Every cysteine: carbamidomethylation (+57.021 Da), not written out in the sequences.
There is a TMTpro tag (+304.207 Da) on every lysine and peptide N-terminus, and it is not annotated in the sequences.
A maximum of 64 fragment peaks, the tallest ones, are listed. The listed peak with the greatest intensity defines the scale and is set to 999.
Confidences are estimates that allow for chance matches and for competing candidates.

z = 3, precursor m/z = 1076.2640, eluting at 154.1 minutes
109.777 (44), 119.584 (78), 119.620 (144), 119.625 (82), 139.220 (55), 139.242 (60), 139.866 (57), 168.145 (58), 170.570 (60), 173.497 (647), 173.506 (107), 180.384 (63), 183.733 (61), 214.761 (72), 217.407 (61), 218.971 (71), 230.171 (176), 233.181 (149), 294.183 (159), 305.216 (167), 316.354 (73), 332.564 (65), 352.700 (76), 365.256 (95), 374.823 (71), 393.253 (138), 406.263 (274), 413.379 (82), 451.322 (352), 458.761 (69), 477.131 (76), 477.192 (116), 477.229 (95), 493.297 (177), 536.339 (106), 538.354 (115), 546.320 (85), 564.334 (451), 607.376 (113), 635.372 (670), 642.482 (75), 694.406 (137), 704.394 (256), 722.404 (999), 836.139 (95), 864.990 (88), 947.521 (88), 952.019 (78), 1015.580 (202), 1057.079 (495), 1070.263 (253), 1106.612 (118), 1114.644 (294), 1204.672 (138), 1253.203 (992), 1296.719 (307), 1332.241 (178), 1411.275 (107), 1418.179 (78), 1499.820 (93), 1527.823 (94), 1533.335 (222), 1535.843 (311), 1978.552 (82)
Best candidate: TSAASPPVVPSAEQPRPIVEEELSK [high, 90%]
Modified residues: only the fixed ones
Monoisotopic mass: 3225.7742 Da
Intensity explained: 64%
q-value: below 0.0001
Protein match: Protein phosphatase inhibitor 2 (Ppp1r2, Q9DCL8)
Residues: 19-43
Taxon: Mus musculus
Residues whose order the peaks leave open: P7-V8, P10-E13, Q14-L23
Annotation: 294.183 int. PPV, 305.216 whole tag, 393.253 int. PPVV, 406.263 b1, 451.322 y1, 493.297 b2, 536.339 a3, 538.354 y2, 546.320 b3-H2O, 564.334 b3, 607.376 a4, 635.372 b4, 694.406 a5, 704.394 b5-H2O, 722.404 b5, 864.990 y12++, 1015.580 b8, 1057.079 y16++, 1070.263 parent-H2O+++, 1106.612 y17++, 1114.644 b9, 1204.672 y19++, 1253.203 y20++, 1296.719 y21++, 1332.241 y22++, 1411.275 y24++

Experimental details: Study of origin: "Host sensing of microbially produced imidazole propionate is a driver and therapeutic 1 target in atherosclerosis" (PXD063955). The specimen is from Mus musculus. The digestion used trypsin. Instrument: Orbitrap Fusion; fragmentation: HCD.